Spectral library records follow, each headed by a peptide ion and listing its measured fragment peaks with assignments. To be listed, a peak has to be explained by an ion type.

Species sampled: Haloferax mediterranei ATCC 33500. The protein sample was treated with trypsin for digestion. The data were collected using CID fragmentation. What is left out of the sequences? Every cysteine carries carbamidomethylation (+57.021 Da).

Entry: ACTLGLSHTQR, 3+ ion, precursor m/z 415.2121
506.780 1000 y9++
399.714 768 y7++
86.095 718 imm. L/I
204.080 641 a2
232.074 461 b2
798.418 322 y7
456.258 291 y8++
628.319 241 y5
541.285 189 y4
586.791 186 y10++
404.219 178 y3
371.205 163 y6++
314.659 134 y5++
305.655 115 y5-H2O++
262.141 98 y4-H2O++
741.399 93 y6
447.254 81 y8-H2O++
303.175 72 y2
110.070 68 imm. H
112.087 57 imm. R-NH3
315.113 56 b3-H2O
271.144 56 y4++
386.217 55 y3-H2O
503.226 55 b5
175.119 54 y1
497.769 51 y9-H2O++
Probability correct: 99%